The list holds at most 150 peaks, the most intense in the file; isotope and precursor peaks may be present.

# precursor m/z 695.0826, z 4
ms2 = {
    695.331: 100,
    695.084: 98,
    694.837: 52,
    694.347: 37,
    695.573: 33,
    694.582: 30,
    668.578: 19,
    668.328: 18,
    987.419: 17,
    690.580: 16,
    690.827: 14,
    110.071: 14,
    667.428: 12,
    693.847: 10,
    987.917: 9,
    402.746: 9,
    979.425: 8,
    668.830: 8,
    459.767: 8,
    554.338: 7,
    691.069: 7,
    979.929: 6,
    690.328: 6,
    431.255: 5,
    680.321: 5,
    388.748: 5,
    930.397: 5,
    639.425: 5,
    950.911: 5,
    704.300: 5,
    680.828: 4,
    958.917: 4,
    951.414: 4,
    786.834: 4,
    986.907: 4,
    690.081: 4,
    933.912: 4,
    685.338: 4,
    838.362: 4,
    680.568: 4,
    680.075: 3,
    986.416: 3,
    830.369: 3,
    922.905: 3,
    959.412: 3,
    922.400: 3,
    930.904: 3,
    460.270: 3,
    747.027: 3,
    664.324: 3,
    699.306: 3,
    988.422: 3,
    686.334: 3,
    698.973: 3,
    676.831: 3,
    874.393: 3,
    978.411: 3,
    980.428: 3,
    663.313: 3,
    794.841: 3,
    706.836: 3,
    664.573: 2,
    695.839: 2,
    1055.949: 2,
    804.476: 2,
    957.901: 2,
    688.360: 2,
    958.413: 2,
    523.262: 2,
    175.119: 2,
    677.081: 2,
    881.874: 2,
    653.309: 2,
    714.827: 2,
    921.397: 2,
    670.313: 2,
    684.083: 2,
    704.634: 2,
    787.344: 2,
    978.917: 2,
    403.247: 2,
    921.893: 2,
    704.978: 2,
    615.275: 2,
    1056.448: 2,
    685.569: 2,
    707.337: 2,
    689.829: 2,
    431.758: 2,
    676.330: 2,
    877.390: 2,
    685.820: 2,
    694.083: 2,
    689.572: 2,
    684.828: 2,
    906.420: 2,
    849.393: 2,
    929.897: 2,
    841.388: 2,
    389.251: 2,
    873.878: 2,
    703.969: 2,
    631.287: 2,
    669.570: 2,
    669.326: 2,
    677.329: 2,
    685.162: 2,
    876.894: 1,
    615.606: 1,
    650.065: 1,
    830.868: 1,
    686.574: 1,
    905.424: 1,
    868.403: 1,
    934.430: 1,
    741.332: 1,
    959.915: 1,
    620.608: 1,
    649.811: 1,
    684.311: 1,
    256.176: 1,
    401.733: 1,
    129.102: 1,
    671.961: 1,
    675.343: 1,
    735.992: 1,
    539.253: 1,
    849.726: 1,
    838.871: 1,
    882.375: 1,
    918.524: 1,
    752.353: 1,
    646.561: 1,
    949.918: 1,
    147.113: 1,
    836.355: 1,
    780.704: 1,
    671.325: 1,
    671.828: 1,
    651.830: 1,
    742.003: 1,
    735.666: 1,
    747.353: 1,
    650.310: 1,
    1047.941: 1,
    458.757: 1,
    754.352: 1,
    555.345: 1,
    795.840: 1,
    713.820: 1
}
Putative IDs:
1. RVLGQLHGGP[+15.9949]SSC[+57.0215]SATGTNRSDQYGR (confidence 0.30)
Neutral mass: 2776.301 Da
Annotation:
y1	175.119
y4	523.262
y12²⁺	663.313
y13²⁺	706.836
y14²⁺	786.834
y15²⁺	830.369
y16²⁺	873.878
y17²⁺	930.397
y17³⁺	620.608
y18²⁺	958.917
y19²⁺	987.419
y20²⁺	1055.949
y20³⁺	704.300
y21³⁺	742.003
y24³⁺	841.388
y24⁴⁺	631.287
y25³⁺	874.393
b2	256.176
b5	554.338
b6	667.428
b7	804.476
b7²⁺	402.746
b8²⁺	431.255
b9	918.524
b9²⁺	459.767
b22³⁺	752.353
b24³⁺	849.393
b25³⁺	868.403
y17-H2O²⁺	921.397
y18-H2O²⁺	949.918
y19-H2O²⁺	978.411
a6	639.425
precursor-H2O⁴⁺	690.580
precursor-NH3⁴⁺	690.827
precursor⁴⁺	695.084
immonium H	110.071
b7²⁺ M+1	403.247
b8²⁺ M+1	431.758
b9²⁺ M+1	460.270
b5 M+1	555.345
precursor⁴⁺ M+1	695.331
y20³⁺ M+1	704.634
y13²⁺ M+1	707.337
y15²⁺ M+1	830.868
b24³⁺ M+1	849.726
y17-H2O²⁺ M+1	921.893
y17-H2O²⁺ M+2	922.400
y17-H2O²⁺ M+3	922.905
y17²⁺ M+1	930.904
y18²⁺ M+1	959.412
y18²⁺ M+2	959.915
y19-H2O²⁺ M+1	978.917
y19²⁺ M+1	987.917
y19²⁺ M+2	988.422
y20²⁺ M+1	1056.448

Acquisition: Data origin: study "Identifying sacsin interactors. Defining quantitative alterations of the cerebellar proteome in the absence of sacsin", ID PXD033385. Species listed for the study: Homo sapiens and Mus musculus. Sample details: strain: C57BL/6; material: cerebellum; genotype: wild type; extract: whole tissue lysate (8 M urea); method: Orbitrap Exploris 480. Digestion protease: trypsin. Fragmentation by HCD.